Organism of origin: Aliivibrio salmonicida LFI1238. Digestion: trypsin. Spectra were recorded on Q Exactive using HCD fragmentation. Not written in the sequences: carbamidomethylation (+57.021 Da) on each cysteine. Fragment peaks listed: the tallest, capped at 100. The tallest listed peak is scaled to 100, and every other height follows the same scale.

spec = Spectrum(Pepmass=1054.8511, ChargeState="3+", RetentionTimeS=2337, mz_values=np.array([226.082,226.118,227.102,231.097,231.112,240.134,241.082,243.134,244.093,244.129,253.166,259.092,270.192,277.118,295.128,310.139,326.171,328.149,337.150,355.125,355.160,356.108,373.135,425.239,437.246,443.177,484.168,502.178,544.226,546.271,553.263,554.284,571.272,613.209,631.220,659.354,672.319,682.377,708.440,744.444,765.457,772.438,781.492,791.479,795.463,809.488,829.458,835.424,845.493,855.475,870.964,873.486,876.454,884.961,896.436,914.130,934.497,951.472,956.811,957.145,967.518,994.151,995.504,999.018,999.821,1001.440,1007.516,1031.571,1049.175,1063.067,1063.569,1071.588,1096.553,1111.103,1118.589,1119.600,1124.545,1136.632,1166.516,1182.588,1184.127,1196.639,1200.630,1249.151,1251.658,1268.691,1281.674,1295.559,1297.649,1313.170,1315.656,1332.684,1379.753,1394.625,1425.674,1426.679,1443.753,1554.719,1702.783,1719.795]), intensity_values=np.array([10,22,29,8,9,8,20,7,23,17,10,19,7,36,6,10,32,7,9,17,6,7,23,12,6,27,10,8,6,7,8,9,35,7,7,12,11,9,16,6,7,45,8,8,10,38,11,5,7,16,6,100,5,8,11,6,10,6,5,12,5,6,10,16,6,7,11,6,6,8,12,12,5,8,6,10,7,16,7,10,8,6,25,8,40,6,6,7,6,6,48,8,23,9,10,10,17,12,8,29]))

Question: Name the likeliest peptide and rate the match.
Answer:
1. LREM[+15.9949]LLTPTEDKPEVVEKIEEENEEF (99%)

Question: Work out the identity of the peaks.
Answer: 295.128 y2; 1166.516 y9; 1295.559 y10; 1394.625 y11; 1719.795 y14; 270.192 b2; 546.271 b4; 659.354 b5; 772.438 b6; 873.486 b7; 437.246 b7²⁺; 1071.588 b9; 1200.630 b10; 1315.656 b11; 1443.753 b12; 835.424 b14²⁺; 884.961 b15²⁺; 934.497 b16²⁺; 999.018 b17²⁺; 1063.067 b18²⁺; 1119.600 b19²⁺; 1184.127 b20²⁺; 1313.170 b22²⁺; 277.118 y2-H2O; 1702.783 y14-NH3; 253.166 b2-NH3; 708.440 b6-CH4SO; 809.488 b7-CH4SO; 855.475 b7-H2O; 1136.632 b10-CH4SO; 1251.658 b11-CH4SO; 1297.649 b11-H2O; 1379.753 b12-CH4SO; 876.454 b15-NH3²⁺; 1111.103 b19-NH3²⁺; 744.444 a6; 845.493 a7; 1049.175 prec-NH3³⁺; 310.139 internal-PTE-H2O; 326.171 internal-PEV; 328.149 internal-PTE; 355.125 internal-EEN-H2O; 373.135 internal-EEN; 425.239 internal-PEVV; 443.177 internal-PTED; 502.178 internal-EEEN; 554.284 internal-PEVVE; 571.272 internal-PTEDK; 682.377 internal-PEVVEK; 1063.569 b18²⁺ iso1

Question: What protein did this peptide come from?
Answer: Protein RecA (recA, B6ENH8), residues 322 to 347.

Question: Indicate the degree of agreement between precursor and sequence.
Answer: Calculated m/z: 1054.8515; error: -0.4 ppm.

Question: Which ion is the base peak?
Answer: m/z 873.486, ion b7, the first 7 residues (LREMLLT), charge 1+.

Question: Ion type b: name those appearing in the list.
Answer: b2, b4, b5, b6, b7, b9, b10, b11, b12, b14, b15, b16, b17, b18, b19, b20 and b22.